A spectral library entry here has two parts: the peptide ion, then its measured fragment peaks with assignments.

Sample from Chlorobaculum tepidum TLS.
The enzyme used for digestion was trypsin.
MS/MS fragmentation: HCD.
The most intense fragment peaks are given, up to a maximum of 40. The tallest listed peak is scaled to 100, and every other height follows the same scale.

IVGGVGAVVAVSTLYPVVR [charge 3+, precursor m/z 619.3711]
183.137 15
185.128 20
185.164 70 a2
187.107 22 internal-VS
187.144 23 internal-TL-CO
213.087 44
213.160 30 b2
215.139 17 internal-TL
228.135 18 internal-VGA
251.542 22
252.912 17
298.160 22
310.177 21
316.360 18
325.167 18
342.177 23
376.150 21
470.308 63 y4
491.178 67
611.352 35
633.372 100 y5
642.320 23
653.398 58 b8
737.313 50
746.455 56 y6
752.468 28 b9
823.501 38 b10
836.380 24
847.501 58 y7
898.518 26
934.533 96 y8
1003.032 25
1104.631 30 y10
Assignment confidence: 99%

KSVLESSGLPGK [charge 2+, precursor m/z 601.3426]
185.165 8
186.951 7
204.134 21 y2
212.103 9
216.098 9
216.135 8 b2
227.103 8
262.086 9
272.172 16
289.867 7
301.187 100 y3
341.145 25
356.145 7
359.172 16
390.213 7
409.220 7
455.231 9
527.630 7
537.314 15
569.792 10
573.283 7
584.281 10
645.354 20 y7
716.384 16
724.243 7
742.440 7
774.397 19 y8
788.413 16 b8
823.431 8
829.469 9
843.494 7
873.502 8 a9
883.487 13 b9-H2O
887.481 21 y9
901.500 27 b9
973.463 8
986.555 14 y10
1002.199 9
1073.579 23 y11
1100.353 6
Assignment confidence: 99%

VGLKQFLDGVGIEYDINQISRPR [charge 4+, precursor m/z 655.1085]
185.164 9
213.159 8
228.133 5 internal-IN
272.172 7 y2
300.082 4
300.156 6
310.176 4
323.208 6
345.224 7
479.771 5 b9++
492.291 26 y8++
498.275 4 y4-NH3
549.302 6 b11-NH3++
549.805 16 y9++
623.315 10
631.336 33 y10++
673.403 9 b6
686.850 9 y11-H2O++
695.857 55 y11++
722.382 4
752.399 14 y12++
757.388 4
759.916 23
780.909 100 y13++
786.486 4 b7
801.438 7
830.446 4 y14++
833.435 7
853.462 5 y7-NH3
857.976 4
858.954 17 y15++
859.458 21 y15++ isotope
870.476 5
916.467 16 y16++
958.535 16 b9
984.510 7
1079.572 4
1097.595 11 b11-NH3
1114.625 9 b11
1244.634 4 y10-NH3
Assignment confidence: 99%